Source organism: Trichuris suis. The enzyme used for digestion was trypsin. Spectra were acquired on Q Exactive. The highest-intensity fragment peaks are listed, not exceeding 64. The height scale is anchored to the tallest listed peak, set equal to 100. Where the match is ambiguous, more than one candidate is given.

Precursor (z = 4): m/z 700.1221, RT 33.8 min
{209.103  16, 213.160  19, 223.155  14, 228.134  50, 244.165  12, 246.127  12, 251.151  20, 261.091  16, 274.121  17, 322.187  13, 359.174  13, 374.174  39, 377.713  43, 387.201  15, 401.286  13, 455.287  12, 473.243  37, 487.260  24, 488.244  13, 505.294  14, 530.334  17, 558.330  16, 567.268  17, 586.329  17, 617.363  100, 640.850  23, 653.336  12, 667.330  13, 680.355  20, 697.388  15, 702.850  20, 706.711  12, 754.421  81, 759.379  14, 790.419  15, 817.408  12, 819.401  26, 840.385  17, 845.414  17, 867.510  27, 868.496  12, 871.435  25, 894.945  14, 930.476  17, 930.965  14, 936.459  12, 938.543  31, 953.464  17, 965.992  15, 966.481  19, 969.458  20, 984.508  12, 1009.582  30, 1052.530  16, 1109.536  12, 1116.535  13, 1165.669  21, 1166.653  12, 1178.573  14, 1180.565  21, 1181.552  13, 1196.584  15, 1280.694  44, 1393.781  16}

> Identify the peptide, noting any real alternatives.
1) INMAHLC(+57.02)IVGSHAIN(+0.98)GVAALHSEILR: fairly high, 95%

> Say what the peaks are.
209.103 AH internal, 213.160 IV internal, 223.155 HL-28 internal, 228.134 b(2), 246.127 LC(+57.02)-28 internal, 251.151 HL internal, 274.121 LC(+57.02) internal, 322.187 AHL internal, 359.174 b(3), 377.713 y(6)^2+, 401.286 y(3), 505.294 y(9)^2+, 530.334 y(4), 567.268 b(5), 617.363 y(5), 640.850 y(12)^2+, 667.330 b(12)^2+, 680.355 b(6), 697.388 y(13)^2+, 702.850 b(13)^2+, 706.711 y(20)^3+, 754.421 y(6), 759.379 b(14)^2+, 840.385 b(7), 845.414 b(16)^2+, 867.510 y(7), 894.945 b(17)^2+, 930.476 b(18)^2+, 936.459 b(8)-17, 938.543 y(8), 953.464 b(8), 965.992 b(19)^2+, 1009.582 y(9), 1052.530 b(9), 1165.669 y(11), 1178.573 b(11)-18, 1196.584 b(11), 1280.694 y(12), 1393.781 y(13)